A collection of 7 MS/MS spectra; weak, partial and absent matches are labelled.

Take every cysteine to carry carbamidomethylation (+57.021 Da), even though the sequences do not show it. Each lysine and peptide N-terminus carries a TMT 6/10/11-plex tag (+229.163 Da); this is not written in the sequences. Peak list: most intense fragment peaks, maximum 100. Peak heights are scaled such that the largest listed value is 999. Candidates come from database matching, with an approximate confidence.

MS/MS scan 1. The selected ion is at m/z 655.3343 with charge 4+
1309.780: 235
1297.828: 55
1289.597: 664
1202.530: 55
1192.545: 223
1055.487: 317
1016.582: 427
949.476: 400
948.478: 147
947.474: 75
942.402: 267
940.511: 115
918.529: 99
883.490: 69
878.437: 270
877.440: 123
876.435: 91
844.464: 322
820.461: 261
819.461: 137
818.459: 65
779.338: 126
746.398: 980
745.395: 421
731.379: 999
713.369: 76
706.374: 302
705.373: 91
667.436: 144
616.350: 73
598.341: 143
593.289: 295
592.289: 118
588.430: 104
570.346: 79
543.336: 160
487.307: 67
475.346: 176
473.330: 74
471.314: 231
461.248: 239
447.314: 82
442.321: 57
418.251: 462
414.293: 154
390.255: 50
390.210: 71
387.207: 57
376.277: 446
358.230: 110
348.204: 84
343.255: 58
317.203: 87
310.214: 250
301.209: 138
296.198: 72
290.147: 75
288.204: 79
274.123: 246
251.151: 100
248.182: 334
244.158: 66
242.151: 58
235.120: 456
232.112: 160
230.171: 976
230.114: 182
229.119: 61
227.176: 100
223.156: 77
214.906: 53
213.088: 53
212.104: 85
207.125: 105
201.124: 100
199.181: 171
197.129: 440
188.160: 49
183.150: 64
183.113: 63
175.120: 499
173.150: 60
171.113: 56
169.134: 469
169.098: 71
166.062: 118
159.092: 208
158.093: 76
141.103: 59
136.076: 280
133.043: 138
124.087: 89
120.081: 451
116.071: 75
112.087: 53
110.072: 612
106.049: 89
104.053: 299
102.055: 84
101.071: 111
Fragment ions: 175.120 (y1 +R); 290.147 (y2 +D); 779.338 (y6); 942.402 (y7 +Y); 1055.487 (y8 +L); 1192.545 (y9 +H); 1289.597 (y10 +P); 592.289 (y14³⁺); 317.203 (b1 +S); 418.251 (b2 +T); 616.350 (b4 +PT); 731.379 (b5 +D); 844.464 (b6 +L); 158.093 (y1-NH3); 598.341 (b4-H2O); 713.369 (b5-H2O); 390.255 (a2); 487.307 (a3); 348.204 (int PHL); 387.207 (int ILC); 102.055 (imm E); 110.072 (imm H); 112.087 (imm R-NH3); 133.043 (imm C(cam)); 136.076 (imm Y); 230.171 (intact tag)
Candidate sequences:
1. STPTDLILCVPHLYSCLEDR 0.99
Molecular formula: C111[13C]4H185N28[15N]O36S2 | Calculated monoisotopic mass: 2617.3083 Da | Precursor mass error: -0.1 ppm | Cleavages seen: 12 of 19

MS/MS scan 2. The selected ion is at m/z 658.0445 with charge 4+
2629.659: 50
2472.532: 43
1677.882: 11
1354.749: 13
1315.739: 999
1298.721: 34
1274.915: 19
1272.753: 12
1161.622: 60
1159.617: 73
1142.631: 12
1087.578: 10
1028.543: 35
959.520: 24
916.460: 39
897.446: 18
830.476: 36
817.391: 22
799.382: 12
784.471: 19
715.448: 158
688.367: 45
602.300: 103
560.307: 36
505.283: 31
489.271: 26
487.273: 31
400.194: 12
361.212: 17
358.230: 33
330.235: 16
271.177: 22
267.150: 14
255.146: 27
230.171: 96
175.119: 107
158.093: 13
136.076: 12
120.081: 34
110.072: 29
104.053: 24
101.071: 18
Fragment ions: 255.146 (y2 +HV); 361.212 (b1 +M); 489.271 (b2 +Q); 560.307 (b3 +A); 688.367 (b4 +Q); 817.391 (b5-H2O); 101.071 (imm Q); 104.053 (imm M); 110.072 (imm H); 230.171 (intact tag)
Candidate sequences:
1. MQAQM[Oxidation]QMQMQGGDGDGGALGHHV 0.30
2. MQAQMQMQM[Oxidation]QGGDGDGGALGHHV 0.15
3. MQAQMQM[Oxidation]QMQGGDGDGGALGHHV 0.15
4. something unlisted 0.40
The peaks do not settle the modification site.

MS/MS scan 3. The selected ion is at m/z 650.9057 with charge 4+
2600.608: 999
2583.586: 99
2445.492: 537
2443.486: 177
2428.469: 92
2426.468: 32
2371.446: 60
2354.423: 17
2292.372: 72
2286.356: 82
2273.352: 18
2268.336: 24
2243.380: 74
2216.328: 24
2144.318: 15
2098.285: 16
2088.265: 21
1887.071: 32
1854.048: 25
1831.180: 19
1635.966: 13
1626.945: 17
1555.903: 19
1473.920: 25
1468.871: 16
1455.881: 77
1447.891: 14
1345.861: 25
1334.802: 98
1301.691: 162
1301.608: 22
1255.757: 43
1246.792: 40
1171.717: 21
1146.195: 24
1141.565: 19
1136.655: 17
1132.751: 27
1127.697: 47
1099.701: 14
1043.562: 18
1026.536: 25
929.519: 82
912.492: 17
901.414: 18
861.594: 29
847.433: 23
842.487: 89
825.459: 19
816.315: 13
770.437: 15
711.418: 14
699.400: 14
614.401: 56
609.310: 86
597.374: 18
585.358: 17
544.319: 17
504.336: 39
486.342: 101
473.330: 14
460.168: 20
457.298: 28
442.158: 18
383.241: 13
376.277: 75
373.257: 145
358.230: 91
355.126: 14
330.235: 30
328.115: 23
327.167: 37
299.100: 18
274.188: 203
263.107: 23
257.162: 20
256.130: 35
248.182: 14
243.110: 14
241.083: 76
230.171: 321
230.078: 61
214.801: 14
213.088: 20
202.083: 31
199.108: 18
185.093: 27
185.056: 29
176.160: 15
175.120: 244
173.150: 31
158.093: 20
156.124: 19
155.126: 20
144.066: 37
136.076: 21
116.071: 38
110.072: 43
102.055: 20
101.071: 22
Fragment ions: 376.277 (y1 +K); 504.336 (y2 +Q); 861.594 (y3 +K); 1132.751 (y6 +SAL); 1246.792 (y7 +N); 1345.861 (y8 +V); 1473.920 (y9 +Q); 1831.180 (y10 +K); 2144.318 (y13 +QNA); 2243.380 (y14 +V); 358.230 (b1 +Q); 457.298 (b2 +V); 585.358 (b3 +Q); 699.400 (b4 +N); 770.437 (b5 +A); 1127.697 (b6 +K); 1255.757 (b7 +Q); 1468.871 (b9 +VN); 1555.903 (b10 +S); 1626.945 (b11 +A); 330.235 (a1); 1099.701 (a6); 2600.608 (p); 101.071 (imm Q); 230.171 (intact tag)
Candidate sequences:
1. QVQNAKQVNSALKQK 0.90
Molecular formula: C103[13C]16H206N28[15N]4O31 | Calculated monoisotopic mass: 2599.5945 Da | Precursor mass error: -0.3 ppm | Cleavages seen: 14 of 14

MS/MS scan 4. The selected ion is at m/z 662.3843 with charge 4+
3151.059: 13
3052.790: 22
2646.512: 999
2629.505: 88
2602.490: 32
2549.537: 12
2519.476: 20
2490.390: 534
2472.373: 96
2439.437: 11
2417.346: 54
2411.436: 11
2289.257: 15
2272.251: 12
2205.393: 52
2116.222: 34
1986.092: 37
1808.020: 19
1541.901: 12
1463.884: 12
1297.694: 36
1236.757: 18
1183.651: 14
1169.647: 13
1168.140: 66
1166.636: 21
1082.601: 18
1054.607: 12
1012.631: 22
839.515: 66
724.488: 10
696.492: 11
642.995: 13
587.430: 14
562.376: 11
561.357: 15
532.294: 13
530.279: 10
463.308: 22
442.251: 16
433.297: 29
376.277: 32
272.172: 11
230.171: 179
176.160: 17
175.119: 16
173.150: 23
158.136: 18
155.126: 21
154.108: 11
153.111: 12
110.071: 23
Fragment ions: 376.277 (y1 +K); 463.308 (y2 +S); 562.376 (y3 +V); 1236.757 (y7); 1463.884 (y9 +NL); 1808.020 (y12 +NET); 587.430 (b1 +K); 724.488 (b2 +H); 839.515 (b3 +D); 1082.601 (b5 +NE); 1183.651 (b6 +T); 1297.694 (b7 +N); 696.492 (a2); 1054.607 (a5); 2646.512 (p); 110.071 (imm H); 230.171 (intact tag)
Candidate sequences:
1. KHDNETNLSTEKVSK 0.90
Molecular formula: C103[13C]16H200N26[15N]4O36 | Calculated monoisotopic mass: 2645.5160 Da | Precursor mass error: -3.0 ppm | Cleavages seen: 10 of 14

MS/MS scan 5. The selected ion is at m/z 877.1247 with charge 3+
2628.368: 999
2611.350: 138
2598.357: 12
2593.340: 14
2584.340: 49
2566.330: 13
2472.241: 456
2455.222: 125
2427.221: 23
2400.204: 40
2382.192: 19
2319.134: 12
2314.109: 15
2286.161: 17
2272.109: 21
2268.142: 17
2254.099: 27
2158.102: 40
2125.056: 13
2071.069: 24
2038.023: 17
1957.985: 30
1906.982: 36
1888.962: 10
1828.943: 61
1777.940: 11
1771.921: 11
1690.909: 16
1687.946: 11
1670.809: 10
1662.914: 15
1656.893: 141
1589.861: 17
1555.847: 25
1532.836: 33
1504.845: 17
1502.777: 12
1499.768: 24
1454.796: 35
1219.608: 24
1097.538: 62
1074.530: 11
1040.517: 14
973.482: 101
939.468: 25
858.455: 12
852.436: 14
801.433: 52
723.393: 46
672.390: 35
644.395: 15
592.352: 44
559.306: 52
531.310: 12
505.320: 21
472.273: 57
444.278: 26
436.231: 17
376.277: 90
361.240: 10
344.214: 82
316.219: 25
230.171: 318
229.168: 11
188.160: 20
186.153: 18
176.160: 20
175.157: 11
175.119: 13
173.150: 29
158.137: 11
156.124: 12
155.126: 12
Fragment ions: 376.277 (y1 +K); 505.320 (y2 +E); 592.352 (y3 +S); 723.393 (y4 +M); 852.436 (y5 +E); 939.468 (y6 +S); 1040.517 (y7 +T); 1097.538 (y8 +G); 1454.796 (y9 +K); 1555.847 (y10 +T); 1656.893 (y11 +T); 1771.921 (y12 +D); 1828.943 (y13 +G); 1957.985 (y14 +E); 2071.069 (y15 +L); 2158.102 (y16 +S); 2286.161 (y17 +Q); 344.214 (b1 +N); 472.273 (b2 +Q); 559.306 (b3 +S); 672.390 (b4 +L); 801.433 (b5 +E); 858.455 (b6 +G); 973.482 (b7 +D); 1074.530 (b8 +T); 1532.836 (b10 +TK); 1589.861 (b11 +G); 1690.909 (b12 +T); 1777.940 (b13 +S); 1906.982 (b14 +E); 2038.023 (b15 +M); 2125.056 (b16 +S); 2254.099 (b17 +E); 2268.142 (y17-H2O); 1888.962 (b14-H2O); 316.219 (a1); 444.278 (a2); 531.310 (a3); 644.395 (a4); 1504.845 (a10); 1662.914 (a12); 230.171 (intact tag)
Candidate sequences:
1. NQSLEGDTTKGTSEMSEK 0.99
Molecular formula: C100[13C]12H188N25[15N]3O41S | Calculated monoisotopic mass: 2628.3521 Da | Precursor mass error: +0.1 ppm | Cleavages seen: 17 of 17

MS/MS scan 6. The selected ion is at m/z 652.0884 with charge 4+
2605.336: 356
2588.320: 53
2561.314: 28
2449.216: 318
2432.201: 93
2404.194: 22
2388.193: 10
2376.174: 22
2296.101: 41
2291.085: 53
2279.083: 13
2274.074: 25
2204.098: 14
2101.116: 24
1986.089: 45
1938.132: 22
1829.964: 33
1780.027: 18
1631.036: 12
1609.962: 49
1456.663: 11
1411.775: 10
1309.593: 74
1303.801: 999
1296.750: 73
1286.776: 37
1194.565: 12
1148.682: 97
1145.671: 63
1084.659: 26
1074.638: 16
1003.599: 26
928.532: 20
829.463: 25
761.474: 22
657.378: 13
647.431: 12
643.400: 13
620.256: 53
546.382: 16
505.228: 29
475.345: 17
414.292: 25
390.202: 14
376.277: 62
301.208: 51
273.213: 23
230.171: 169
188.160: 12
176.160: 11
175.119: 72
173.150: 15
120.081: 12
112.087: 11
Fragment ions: 175.119 (y1 +R); 1296.750 (y9); 1411.775 (y10 +D); 1986.089 (y13 +CGK); 2101.116 (y14 +D); 390.202 (b1 +C); 505.228 (b2 +D); 620.256 (b3 +D); 1194.565 (b6 +CGK); 1309.593 (b7 +D); 1456.663 (b8 +F); 2204.098 (b13); 2605.336 (p); 112.087 (imm R-NH3); 120.081 (imm F); 230.171 (intact tag)
Candidate sequences:
1. CDDCGKDFSTTTKLNR 0.90
Molecular formula: C100[13C]12H184N27[15N]3O36S2 | Calculated monoisotopic mass: 2604.3245 Da | Precursor mass error: +0.0 ppm | Cleavages seen: 8 of 15

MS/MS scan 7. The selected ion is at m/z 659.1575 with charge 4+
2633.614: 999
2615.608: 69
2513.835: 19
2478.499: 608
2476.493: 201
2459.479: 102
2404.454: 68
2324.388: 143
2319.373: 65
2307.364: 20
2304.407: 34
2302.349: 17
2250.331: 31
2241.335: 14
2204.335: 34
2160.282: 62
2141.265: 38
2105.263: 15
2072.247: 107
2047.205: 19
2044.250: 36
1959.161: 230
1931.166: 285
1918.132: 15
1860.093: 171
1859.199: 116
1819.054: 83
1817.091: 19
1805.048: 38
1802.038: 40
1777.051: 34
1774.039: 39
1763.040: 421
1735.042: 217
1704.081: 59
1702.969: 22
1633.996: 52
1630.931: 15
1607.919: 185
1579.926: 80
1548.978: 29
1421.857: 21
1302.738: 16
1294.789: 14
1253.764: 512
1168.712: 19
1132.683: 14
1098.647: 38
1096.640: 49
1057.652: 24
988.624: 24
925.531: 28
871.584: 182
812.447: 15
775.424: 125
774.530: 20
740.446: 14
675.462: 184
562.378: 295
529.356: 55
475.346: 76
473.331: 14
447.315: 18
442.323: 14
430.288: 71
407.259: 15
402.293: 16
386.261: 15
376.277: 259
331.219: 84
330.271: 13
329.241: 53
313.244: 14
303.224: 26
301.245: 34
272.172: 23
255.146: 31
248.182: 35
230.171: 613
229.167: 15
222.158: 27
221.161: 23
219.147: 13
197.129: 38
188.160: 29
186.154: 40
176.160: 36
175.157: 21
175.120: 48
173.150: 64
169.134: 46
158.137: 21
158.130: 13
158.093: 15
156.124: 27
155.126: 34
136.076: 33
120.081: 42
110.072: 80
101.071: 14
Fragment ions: 376.277 (y1 +K); 475.346 (y2 +V); 562.378 (y3 +S); 675.462 (y4 +I); 774.530 (y5 +V); 871.584 (y6 +P); 1057.652 (y8 +GE); 1859.199 (y11 +KSK); 2105.263 (y13 +MD); 2204.335 (y14 +V); 331.219 (b1 +T); 430.288 (b2 +V); 529.356 (b3 +V); 775.424 (b5 +MD); 1132.683 (b6 +K); 1633.996 (b9 +SKG); 1763.040 (b10 +E); 1860.093 (b11 +P); 1959.161 (b12 +V); 2072.247 (b13 +I); 2141.265 (b14-H2O); 2241.335 (b15-NH3); 303.224 (a1); 402.293 (a2); 1735.042 (a10); 1931.166 (a12); 2044.250 (a13); 2633.614 (p); 230.171 (intact tag)
Candidate sequences:
1. TVVMDKSKGEPVISVK 0.99
Molecular formula: C107[13C]16H213N23[15N]4O32S | Calculated monoisotopic mass: 2632.6009 Da | Precursor mass error: +0.0 ppm | Cleavages seen: 13 of 15

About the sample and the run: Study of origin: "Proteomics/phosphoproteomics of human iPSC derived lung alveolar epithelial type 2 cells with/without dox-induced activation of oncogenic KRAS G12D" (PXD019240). Origin (species): Homo sapiens. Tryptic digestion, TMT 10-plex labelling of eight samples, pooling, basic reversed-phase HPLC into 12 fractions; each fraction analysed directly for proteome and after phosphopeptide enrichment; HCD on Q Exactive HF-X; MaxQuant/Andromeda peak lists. The peptides result from digestion with trypsin. MS/MS acquired on Q Exactive HF-X. Fragments with a clear isotope pattern were recalculated as singly charged ions.